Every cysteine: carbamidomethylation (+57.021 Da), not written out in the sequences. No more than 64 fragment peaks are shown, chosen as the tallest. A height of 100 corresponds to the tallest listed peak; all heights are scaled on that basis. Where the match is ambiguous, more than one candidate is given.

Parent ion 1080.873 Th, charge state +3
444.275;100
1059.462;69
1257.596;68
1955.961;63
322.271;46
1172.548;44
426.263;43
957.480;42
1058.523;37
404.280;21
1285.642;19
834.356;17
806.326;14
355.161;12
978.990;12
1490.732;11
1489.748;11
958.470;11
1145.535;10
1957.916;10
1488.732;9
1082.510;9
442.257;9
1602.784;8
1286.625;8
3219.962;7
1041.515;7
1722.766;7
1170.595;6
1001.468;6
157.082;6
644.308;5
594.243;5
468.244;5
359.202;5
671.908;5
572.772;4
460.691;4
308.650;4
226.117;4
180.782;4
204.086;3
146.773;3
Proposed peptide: M(ox)QHLNPD(-h2o)PQLIPEQITTDITPECLVSPR
Estimated confidence: very low
Other contenders: MQHLNP(ox)D(-h2o)PQLIPEQITTDITPECLVSPR [very low]
These differ only in where the modification sits.
Neutral mass: 3239.597 Da
Peak assignments (first sequence):
226.117	internal-PQ
355.161	internal-PEQ
359.202	y3
468.244	internal-IPEQ
834.356	b7
957.480	y8
1058.523	y9
1059.462	b9
1172.548	b10
1285.642	b11
1286.625	y11
1488.732	y13
1489.748	y13 M+1
1955.961	y17

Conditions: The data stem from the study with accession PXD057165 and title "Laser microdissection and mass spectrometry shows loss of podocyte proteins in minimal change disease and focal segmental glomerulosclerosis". The biological material was derived from Homo sapiens. Experimental condition: material: kidney glomeruli (laser-microdissected, FFPE biopsy); clinical group: control (time zero kidney transplant). Digestion was done with trypsin. Note that the instrument was Q Exactive.